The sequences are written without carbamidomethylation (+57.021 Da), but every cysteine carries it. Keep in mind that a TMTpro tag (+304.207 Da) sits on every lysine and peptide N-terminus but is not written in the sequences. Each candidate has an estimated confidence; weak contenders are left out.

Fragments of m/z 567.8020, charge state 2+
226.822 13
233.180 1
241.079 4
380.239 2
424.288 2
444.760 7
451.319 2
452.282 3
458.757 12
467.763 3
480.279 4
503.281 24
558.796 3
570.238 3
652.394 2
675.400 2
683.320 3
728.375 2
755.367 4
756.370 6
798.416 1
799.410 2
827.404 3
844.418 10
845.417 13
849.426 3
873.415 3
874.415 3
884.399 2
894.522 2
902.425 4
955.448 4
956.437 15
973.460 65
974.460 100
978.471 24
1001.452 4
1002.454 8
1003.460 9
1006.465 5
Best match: FISIEAE and a sodium ion in place of a proton (+21.982 Da), position not fixed by the fragments
Certainty: 0.40
Precursor neutral mass: 1133.589 Da
Ions assigned:
- 241.079: y(2)
- 424.288: a(1)
- 452.282: b(1)
- 558.796: parent-H2O(2+)
- 570.238: y(5)
- 652.394: b(3)
- 683.320: y(6)
- 894.522: b(5)

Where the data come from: Proteins were digested with trypsin. Instrument used: Orbitrap Fusion Lumos.